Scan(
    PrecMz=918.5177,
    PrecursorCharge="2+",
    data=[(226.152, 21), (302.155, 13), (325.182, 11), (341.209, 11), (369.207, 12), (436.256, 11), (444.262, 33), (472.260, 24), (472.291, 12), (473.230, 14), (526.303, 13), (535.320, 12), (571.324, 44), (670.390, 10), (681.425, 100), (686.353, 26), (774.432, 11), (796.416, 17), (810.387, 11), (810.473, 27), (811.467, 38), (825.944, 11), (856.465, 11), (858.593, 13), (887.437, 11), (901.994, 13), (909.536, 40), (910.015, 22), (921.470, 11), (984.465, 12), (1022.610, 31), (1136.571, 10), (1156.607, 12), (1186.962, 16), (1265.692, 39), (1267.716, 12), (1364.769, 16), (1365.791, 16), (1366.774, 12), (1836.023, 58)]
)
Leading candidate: (+26)-KM(ox)GLVDQLVEPLGPGIK 0.55
Neutral mass: 1835.021 Da
What each peak is:
681.425  y(7)
1836.023  prec
571.324  b(5)
909.536  y(9)
1265.692  y(12)
444.262  a(4)
1022.610  y(10)
810.473  y(8)
686.353  b(6)
472.260  b(4)
910.015  prec-NH3²⁺
796.416  b(7)-H2O
1364.769  y(13)
302.155  b(2)
535.320  PLGPGI internal
325.182  LGPG internal

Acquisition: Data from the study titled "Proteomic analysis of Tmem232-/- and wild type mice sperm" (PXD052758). Organism of origin: Mus musculus. Conditions of this sample: material: sperm from caudal epididymis; time: 8 weeks old; multiplexed genotypes: Tmem232 knockout and wild type. Proteolytic enzyme: trypsin. Data acquired on timsTOF Pro. The peak lists were processed by MaxQuant, which moves fragments of known charge to their 1+ m/z.